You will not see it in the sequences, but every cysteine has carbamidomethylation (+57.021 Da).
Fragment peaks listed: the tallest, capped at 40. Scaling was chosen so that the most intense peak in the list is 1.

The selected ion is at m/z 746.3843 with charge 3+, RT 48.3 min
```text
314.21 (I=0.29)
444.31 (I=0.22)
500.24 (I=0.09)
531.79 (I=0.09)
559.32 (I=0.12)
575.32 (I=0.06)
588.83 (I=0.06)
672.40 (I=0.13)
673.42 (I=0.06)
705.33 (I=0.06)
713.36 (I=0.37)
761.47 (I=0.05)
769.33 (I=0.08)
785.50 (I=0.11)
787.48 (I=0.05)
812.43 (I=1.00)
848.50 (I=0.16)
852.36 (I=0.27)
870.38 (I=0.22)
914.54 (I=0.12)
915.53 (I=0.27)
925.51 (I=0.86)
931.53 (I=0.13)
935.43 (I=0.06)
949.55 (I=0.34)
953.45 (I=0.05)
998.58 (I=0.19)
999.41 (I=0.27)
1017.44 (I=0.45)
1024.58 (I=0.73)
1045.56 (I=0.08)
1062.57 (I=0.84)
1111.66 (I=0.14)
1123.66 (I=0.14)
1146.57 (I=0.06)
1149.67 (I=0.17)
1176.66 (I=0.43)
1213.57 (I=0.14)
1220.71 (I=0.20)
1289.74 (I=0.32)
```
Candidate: M(ox)PTFFETFPVVLVD(-h2o)GDGIVR (prob. 0.80); or M(ox)PTFFETFPVVLVDGD(-h2o)GIVR (prob. 0.05)
The fragments leave the site open.
Annotation, assuming the first:
mz,ion
559.32,y5+
713.36,y7+
812.43,y8+
925.51,y9+
1024.58,y10+
1123.66,y11+
1220.71,y12+
1045.56,y19++
769.33,b6+
870.38,b7+
1017.44,b8+
1213.57,b10+
705.33,b6-CH4SO+
852.36,b7-H2O+
953.45,b8-CH4SO+
999.41,b8-H2O+

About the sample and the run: Sample: Arabidopsis thaliana. Sample conditions: strain: Col-0; time: 2.5 weeks growth; medium: soil, 16 hour photoperiod. Digest: trypsin. MS instrument: Q Exactive.